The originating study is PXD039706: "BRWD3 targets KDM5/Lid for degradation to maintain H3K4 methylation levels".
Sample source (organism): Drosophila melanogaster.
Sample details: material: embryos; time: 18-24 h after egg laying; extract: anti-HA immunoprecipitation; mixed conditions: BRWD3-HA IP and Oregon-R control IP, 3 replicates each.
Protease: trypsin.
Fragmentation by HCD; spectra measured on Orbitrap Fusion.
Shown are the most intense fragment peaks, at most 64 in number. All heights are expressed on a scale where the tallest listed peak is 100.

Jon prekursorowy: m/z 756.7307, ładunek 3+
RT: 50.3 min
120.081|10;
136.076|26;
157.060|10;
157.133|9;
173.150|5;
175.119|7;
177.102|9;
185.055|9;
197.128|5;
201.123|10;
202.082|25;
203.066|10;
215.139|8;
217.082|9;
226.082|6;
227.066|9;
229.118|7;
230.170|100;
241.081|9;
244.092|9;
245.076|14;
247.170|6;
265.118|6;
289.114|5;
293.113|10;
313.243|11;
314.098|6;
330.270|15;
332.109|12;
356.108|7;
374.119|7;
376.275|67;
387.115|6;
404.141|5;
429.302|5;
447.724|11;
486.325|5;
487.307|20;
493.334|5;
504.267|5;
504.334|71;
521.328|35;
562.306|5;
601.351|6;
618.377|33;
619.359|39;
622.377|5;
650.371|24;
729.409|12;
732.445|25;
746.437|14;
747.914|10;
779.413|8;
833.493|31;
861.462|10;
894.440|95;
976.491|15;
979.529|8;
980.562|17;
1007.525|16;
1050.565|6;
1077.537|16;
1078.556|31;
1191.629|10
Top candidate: K[TMT6plex]YEEDLALTDDQNQK[TMT6plex], very likely
Modified residues: a TMT 6/10/11-plex tag on K1 and a TMT 6/10/11-plex tag on K15; Theoretical neutral mass: 2267.1687 Da; Matched intensity: 73%; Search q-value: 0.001
Fragment ions: intact tag (230.170); b5 (894.440); y2 (504.334); y1 (376.275); b2 (521.328); y3 (618.377); b7 (1078.556); Imm-Y (136.076); b3 (650.371); y2-NH3 (487.307); b6 (1007.525); y7 (1077.537); y6 (976.491); a1 (330.270); y4 (746.437); internal ED (245.076); y4-NH3 (729.409); internal TDD (332.109); b5²⁺ (447.724); internal YE (293.113); y5 (861.462); internal DL-CO (201.123); internal DQ (244.092); internal ED-H2O (227.066); internal TD (217.082); b4 (779.413); a6 (979.529); internal LT (215.139); internal EED (374.119); internal DL (229.118); internal EED-H2O (356.108); y3-NH3 (601.351); internal YE-CO (265.118); internal TDD-H2O (314.098); a7 (1050.565); y2-H2O (486.325); a2 (493.334); internal LT-H2O (197.128); b6²⁺ (504.267); a3 (622.377)